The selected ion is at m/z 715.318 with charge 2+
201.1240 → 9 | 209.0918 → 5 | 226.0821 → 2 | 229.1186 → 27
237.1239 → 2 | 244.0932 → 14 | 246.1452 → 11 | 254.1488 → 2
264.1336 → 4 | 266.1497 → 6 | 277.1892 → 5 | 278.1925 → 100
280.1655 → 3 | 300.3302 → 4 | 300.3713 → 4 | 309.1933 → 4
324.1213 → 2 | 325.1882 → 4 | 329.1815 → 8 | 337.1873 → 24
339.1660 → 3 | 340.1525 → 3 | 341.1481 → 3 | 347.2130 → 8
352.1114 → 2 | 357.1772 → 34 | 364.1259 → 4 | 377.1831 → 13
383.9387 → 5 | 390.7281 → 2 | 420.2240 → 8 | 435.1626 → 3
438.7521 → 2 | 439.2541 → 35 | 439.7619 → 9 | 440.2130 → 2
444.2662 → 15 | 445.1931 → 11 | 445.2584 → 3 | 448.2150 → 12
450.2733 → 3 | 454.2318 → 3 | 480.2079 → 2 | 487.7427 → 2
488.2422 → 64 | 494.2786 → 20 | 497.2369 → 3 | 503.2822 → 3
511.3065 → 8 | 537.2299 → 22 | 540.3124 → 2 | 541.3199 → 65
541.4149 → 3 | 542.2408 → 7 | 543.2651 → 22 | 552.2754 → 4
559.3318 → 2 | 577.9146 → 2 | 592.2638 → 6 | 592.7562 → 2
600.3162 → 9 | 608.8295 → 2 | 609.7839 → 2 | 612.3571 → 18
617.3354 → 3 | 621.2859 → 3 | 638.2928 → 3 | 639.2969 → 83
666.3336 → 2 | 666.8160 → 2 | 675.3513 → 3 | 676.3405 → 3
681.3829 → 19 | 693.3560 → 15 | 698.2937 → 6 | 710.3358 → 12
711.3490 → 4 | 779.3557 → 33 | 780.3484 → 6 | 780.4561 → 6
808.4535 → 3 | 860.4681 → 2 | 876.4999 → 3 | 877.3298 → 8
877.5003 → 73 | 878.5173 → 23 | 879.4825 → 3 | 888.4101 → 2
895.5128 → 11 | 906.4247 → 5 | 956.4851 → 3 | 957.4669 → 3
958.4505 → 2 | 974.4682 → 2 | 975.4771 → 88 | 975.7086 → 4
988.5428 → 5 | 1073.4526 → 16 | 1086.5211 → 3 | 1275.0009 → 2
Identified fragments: 201.12 a2, 229.12 b2, 244.09 int. DQ, 266.15 int. APP, 278.19 y2, 325.19 int. QPV, 329.18 a3, 339.17 b3-H2O, 340.15 b3-NH3, 341.15 int. DQP, 347.21 y3-H3PO4, 357.18 b3, 364.13 int. PVS[Phospho], 435.16 int. PVS[Phospho]A, 440.21 int. DQPV, 444.27 y4-H3PO4, 445.19 y3, 454.23 b4, 488.24 y9-H3PO4²⁺, 537.23 y9²⁺, 541.32 y5-H3PO4, 542.24 y4, 552.28 y10-H3PO4²⁺, 609.78 y11-H3PO4²⁺, 612.36 y6-H3PO4, 621.29 y5-H2O, 639.30 y5, 666.33 parent-H3PO4²⁺, 693.36 b7-H3PO4, 710.34 y6, 779.36 y7-H3PO4, 877.33 y7, 975.48 y9-H3PO4, 1073.45 y9
Interpretation: LDQPVS[Phospho]APPS[Phospho]PR[Label:13C(6)] (prob. 99%)
Mods: phosphorylation on S6, phosphorylation on S10 and a heavy SILAC label on R12
Molecular formula: C49[13C]6H92N16O24P2
Intensity explained: 60%
Backbone bonds with an ion: 9 of 11
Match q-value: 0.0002
Residues the ladder does not order: L1-D2, P11-R12

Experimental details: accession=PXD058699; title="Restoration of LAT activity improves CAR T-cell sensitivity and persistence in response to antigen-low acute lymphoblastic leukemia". Sample: Homo sapiens. Recorded for this sample: strain: Jurkat (CD22BBz CAR clone) co-incubated with NALM6; material: cells; time: 15 min co-incubation; extract: phosphopeptides (TiO2 and Fe-NTA enrichment); fraction: high pH fraction 11. The proteins underwent trypsin digestion. Instrument used: Q Exactive HF-X. Fragmentation used: HCD.